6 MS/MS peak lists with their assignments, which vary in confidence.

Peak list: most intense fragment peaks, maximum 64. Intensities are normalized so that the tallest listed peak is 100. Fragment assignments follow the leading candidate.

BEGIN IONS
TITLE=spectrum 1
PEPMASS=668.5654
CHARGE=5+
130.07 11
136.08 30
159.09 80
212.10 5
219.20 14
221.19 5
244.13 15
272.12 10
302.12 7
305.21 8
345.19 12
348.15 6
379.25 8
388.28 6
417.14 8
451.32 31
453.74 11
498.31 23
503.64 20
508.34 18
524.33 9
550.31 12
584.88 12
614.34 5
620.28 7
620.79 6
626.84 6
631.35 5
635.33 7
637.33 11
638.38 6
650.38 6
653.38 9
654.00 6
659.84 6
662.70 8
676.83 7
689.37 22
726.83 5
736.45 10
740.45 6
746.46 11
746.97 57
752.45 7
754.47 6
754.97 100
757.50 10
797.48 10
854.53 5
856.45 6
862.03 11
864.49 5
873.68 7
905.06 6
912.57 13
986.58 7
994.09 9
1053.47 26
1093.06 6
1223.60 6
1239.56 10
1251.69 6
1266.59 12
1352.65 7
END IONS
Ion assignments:
- 451.32: y1 +K[iTRAQ8plex]
- 508.34: y2 +G
- 736.45: y4 +VE
- 584.88: y5(2+) +K[iTRAQ8plex]
- 754.97: y8(2+) +P[Oxidation]NL
- 503.64: y8(3+)
- 862.03: y10(2+) +TL
- 912.57: y11(2+) +T
- 994.09: y12(2+) +Y
- 550.31: b3 +[iTRAQ8plex]-SGT
- 637.33: b4 +S
- 1053.47: b7 +WDD
- 1239.56: b8 +W
- 1352.65: b9 +L
- 746.46: y8-NH3(2+)
- 417.14: int. WDD
- 136.08: imm(Y)
- 159.09: imm(W)
Rank 1: [iTRAQ8plex]-SGTSWDDWLYTTLP[Oxidation]NLK[iTRAQ8plex]VEGK[iTRAQ8plex] (confidence 65%)

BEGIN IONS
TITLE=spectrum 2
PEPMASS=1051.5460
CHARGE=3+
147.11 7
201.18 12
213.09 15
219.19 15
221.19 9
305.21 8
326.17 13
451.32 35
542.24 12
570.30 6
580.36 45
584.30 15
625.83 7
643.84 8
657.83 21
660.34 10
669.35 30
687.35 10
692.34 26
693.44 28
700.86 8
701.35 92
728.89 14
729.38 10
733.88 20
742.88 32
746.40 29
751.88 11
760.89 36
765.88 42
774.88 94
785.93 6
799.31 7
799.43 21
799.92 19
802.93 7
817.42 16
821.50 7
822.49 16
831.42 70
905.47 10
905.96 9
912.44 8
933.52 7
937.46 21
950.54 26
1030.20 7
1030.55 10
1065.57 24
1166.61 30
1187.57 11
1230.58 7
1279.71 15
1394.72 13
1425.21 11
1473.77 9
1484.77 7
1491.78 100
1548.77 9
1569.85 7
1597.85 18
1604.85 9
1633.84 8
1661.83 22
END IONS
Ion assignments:
- 451.32: y1 +K[iTRAQ8plex]
- 580.36: y2 +E
- 693.44: y3 +I
- 1065.57: y6 +DQQ[Deamidated]
- 1166.61: y7 +T
- 1279.71: y8 +L
- 1394.72: y9 +D
- 1491.78: y10 +P
- 746.40: y10(2+)
- 1604.85: y11 +L
- 802.93: y11(2+)
- 822.49: b4
- 950.54: b5 +Q
- 584.30: b7(2+) +GC[Carbamidomethyl]
- 657.83: b8(2+) +F
- 701.35: b9(2+) +S
- 1548.77: b10 +F
- 774.88: b10(2+)
- 1661.83: b11 +L
- 831.42: b11(2+)
- 937.46: b13(2+) +PD
- 1230.58: b18(2+)
- 1473.77: y10-H2O
- 933.52: b5-NH3
- 692.34: b9-H2O(2+)
- 765.88: b10-H2O(2+)
- 1597.85: b11-CH4SO
- 1633.84: a11
- 1030.20: prec-CH4SO(3+)
- 213.09: int. PD
- 326.17: int. LPD
- 542.24: int. PDLTD
Rank 1: [iTRAQ8plex]-M[Oxidation]RLTQGC[Carbamidomethyl]FSFLPDLTDQQ[Deamidated]IEK[iTRAQ8plex] (confidence 60%); alternatively [iTRAQ8plex]-M[Oxidation]RLTQGC[Carbamidomethyl]FSFLPDLTDQ[Deamidated]QIEK[iTRAQ8plex] (confidence 35%)
The peaks do not settle the modification site.

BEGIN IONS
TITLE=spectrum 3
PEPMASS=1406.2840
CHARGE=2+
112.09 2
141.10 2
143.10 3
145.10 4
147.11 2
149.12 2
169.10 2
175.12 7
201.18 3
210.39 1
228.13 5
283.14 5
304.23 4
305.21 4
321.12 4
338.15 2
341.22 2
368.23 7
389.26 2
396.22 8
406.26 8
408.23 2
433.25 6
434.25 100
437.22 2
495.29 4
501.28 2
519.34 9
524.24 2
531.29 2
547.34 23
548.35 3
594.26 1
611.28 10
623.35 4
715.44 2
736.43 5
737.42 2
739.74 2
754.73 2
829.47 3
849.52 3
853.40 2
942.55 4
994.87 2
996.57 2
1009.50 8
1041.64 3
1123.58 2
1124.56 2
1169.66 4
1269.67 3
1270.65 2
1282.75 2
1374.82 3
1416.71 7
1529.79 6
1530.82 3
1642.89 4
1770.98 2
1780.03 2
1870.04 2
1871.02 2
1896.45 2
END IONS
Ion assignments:
- 175.12: y1 +R
- 338.15: y2 +M[Dioxidation]
- 437.22: y3 +V
- 524.24: y4 +S
- 611.28: y5 +S
- 853.40: y7 +LE
- 1009.50: y9 +GV
- 1269.67: y11 +FI
- 1416.71: y12 +F
- 1529.79: y13 +L
- 1642.89: y14 +L
- 1870.04: y16 +VQ
- 434.25: b1 +[iTRAQ8plex]-E
- 547.34: b2 +I
- 715.44: b4 +PA
- 829.47: b6 +GG
- 942.55: b7 +L
- 1041.64: b8 +V
- 1169.66: b9 +Q
- 1282.75: b10 +L
- 321.12: y2-NH3
- 594.26: y5-NH3
- 406.26: a1
- 519.34: a2
- 141.10: int. PA-CO
- 169.10: int. PA
- 228.13: int. VQ
- 283.14: int. PAGG
- 341.22: int. LVQ
- 396.22: int. PAGGL
- 495.29: int. PAGGLV
- 112.09: imm(R-NH3)
Rank 1: [iTRAQ8plex]-EIPAGGLVQLLFFIGVLESSVM[Dioxidation]R (confidence 90%)

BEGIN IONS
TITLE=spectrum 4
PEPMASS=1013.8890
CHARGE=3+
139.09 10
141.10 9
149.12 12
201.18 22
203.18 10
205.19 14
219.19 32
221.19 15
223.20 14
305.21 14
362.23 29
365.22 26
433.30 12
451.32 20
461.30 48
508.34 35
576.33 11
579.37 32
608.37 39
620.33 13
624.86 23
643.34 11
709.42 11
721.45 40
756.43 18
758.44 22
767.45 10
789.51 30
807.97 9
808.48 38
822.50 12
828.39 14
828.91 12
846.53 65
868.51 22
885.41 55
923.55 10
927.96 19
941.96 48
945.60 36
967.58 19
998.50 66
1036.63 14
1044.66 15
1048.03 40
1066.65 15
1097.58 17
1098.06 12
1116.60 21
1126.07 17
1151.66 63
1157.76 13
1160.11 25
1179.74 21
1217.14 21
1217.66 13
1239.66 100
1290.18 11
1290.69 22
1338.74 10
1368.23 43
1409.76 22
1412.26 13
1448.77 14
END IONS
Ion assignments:
- 451.32: y1 +K[iTRAQ8plex]
- 508.34: y2 +G
- 579.37: y3 +A
- 789.51: y5 +PI
- 846.53: y6 +G
- 945.60: y7 +V
- 1044.66: y8 +V
- 1157.76: y9 +L
- 1116.60: y18(2+)
- 1160.11: y19(2+) +S
- 1290.18: y21(2+) +FI
- 362.23: b1 +[iTRAQ8plex]-G
- 461.30: b2 +V
- 608.37: b3 +F
- 721.45: b4 +I
- 808.48: b5 +S
- 433.30: a2
- 305.21: cleaved tag
- 1290.69: y21(2+)+i
Rank 1: [iTRAQ8plex]-GVFISPYSSEFDNILVVGPIAGK[iTRAQ8plex] + a sodium ion in place of a proton (+21.982 Da) (site open) (confidence 90%)

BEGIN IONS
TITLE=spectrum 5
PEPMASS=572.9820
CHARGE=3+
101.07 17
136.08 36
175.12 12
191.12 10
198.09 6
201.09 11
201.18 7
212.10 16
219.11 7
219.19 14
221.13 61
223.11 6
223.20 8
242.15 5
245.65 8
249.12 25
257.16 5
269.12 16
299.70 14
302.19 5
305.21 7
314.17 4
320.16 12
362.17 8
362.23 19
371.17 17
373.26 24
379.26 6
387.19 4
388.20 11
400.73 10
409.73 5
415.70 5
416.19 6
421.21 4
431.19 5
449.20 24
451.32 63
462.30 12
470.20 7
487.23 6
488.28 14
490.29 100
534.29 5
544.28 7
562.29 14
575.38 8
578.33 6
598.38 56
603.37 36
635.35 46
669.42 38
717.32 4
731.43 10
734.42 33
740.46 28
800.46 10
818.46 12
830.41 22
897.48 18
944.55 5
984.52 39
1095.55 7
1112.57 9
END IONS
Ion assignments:
- 451.32: y1 +K[iTRAQ8plex]
- 598.38: y2 +F
- 299.70: y2(2+)
- 669.42: y3 +A
- 740.46: y4 +A
- 944.55: y6 +GF
- 578.33: y8(2+) +PN
- 249.12: b2 +TF
- 320.16: b3 +A
- 449.20: b4 +E
- 562.29: b5 +I
- 830.41: b8 +PNG
- 431.19: b4-H2O
- 544.28: b5-H2O
- 221.13: a2
- 421.21: a4
- 269.12: int. PNG
- 314.17: int. AEI
- 416.19: int. PNGF
- 487.23: int. PNGFA
Rank 1: TFAEIPNGFAAFK[iTRAQ8plex] (confidence 99%)

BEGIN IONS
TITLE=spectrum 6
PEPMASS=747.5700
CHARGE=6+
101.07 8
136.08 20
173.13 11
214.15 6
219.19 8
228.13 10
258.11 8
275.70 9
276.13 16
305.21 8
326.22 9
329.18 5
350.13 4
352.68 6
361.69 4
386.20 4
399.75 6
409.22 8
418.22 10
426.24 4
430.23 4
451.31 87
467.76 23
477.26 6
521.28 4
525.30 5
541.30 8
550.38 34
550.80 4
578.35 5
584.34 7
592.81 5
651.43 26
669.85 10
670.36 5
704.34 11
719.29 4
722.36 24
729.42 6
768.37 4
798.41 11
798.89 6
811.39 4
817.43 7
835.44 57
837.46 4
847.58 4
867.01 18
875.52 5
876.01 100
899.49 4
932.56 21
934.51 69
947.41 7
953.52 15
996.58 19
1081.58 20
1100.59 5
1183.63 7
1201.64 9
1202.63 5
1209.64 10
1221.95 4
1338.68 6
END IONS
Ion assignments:
- 451.31: y1 +K[iTRAQ8plex]
- 550.38: y2 +V
- 275.70: y2(2+)
- 651.43: y3 +T
- 326.22: y3(2+)
- 399.75: y4(2+) +F
- 578.35: y7(2+) +PFL
- 876.01: y13(2+)
- 584.34: y13(3+)
- 932.56: y14(2+) +L
- 996.58: y15(2+) +Q
- 521.28: b2 +[iTRAQ8plex]-SE
- 722.36: b5 +GGS
- 835.44: b6 +I
- 934.51: b7 +V
- 1081.58: b8 +F
- 1209.64: b9 +Q
- 1338.68: b10 +E
- 867.01: y13-H2O(2+)
- 704.34: b5-H2O
- 817.43: b6-H2O
- 228.13: int. VQ
- 258.11: int. QE
- 276.13: int. FQ
- 329.18: int. TVQ
- 350.13: int. DYA
- 430.23: int. TTVQ
- 101.07: imm(Q)
- 136.08: imm(Y)
- 305.21: cleaved tag
Rank 1: [iTRAQ8plex]-SEGGSIVFQEQEGIDYAATTVQLPGGERVPFLFTVK[iTRAQ8plex] isolated at M+2 (confidence 85%); alternatively [iTRAQ8plex]-SEGGSIVFQEQ[Deamidated]EGIDYAATTVQLPGGERVPFLFTVK[iTRAQ8plex] isolated at M+1 (confidence 5%)
The extra dalton could be deamidation or an isotope peak.

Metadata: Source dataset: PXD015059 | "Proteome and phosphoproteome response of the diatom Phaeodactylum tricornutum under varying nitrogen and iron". The sample originates from Phaeodactylum tricornutum. The diatom Phaeodactylum tricornutum was grown under varying iron levels over a diel cycle, or under short-term nitrogen changes with different nitrogen sources. The proteome and phosphoproteome were profiled with iTRAQ labelling to find phosphorylation changes tied to nutrient status. Proteolysis was carried out with trypsin. For these measurements the instrument was LTQ Orbitrap Velos.